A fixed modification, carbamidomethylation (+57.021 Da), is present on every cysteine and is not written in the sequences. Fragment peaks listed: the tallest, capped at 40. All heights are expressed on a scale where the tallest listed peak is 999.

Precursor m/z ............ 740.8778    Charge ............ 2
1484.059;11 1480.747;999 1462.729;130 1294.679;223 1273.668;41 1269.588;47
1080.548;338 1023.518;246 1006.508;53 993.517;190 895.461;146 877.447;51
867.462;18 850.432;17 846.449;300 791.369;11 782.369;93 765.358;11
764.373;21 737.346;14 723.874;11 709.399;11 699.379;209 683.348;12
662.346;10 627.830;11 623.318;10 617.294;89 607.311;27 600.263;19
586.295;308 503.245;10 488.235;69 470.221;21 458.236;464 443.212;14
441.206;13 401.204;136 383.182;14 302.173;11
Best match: GEK[+86.0368]SFFLQPGER, 0.90
PTMs: hydroxyisobutyrylation on K3; Chemical formula: C67H101N17O21; Calculated monoisotopic mass: 1479.7358 Da; Matched intensity: 89%; Backbone bonds with an ion: 7 of 11; From protein: Major vault protein (Mvp, Q9EQK5); Location: 304-315; Species: Mus musculus; Measured neutral mass: 1479.741 Da; Order not shown by the fragments: G1-E2, P9-R12
Labelled peaks:
1484.059;11 [none] 1480.747;999 [precursor] 1462.729;130 [none] 1294.679;223 [y10] 1273.668;41 [none] 1269.588;47 [none]
1080.548;338 [y9] 1023.518;246 [b8] 1006.508;53 [none] 993.517;190 [y8] 895.461;146 [b7] 877.447;51 [b7-H2O]
867.462;18 [a7] 850.432;17 [none] 846.449;300 [y7] 791.369;11 [none] 782.369;93 [b6] 765.358;11 [none]
764.373;21 [none] 737.346;14 [none] 723.874;11 [none] 709.399;11 [none] 699.379;209 [y6] 683.348;12 [none]
662.346;10 [none] 627.830;11 [none] 623.318;10 [none] 617.294;89 [b5-H2O] 607.311;27 [none] 600.263;19 [none]
586.295;308 [y5] 503.245;10 [none] 488.235;69 [b4] 470.221;21 [b4-H2O] 458.236;464 [y4] 443.212;14 [none]
441.206;13 [y4-NH3] 401.204;136 [b3] 383.182;14 [none] 302.173;11 [internal-K[+86.0368]S]

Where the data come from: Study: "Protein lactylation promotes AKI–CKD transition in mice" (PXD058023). The sample was sourced from Mus musculus. Recorded for this sample: material: kidney. Enzyme: trypsin. MS used: timsTOF Pro. Charge deconvolution was applied to those fragments whose charge was readable.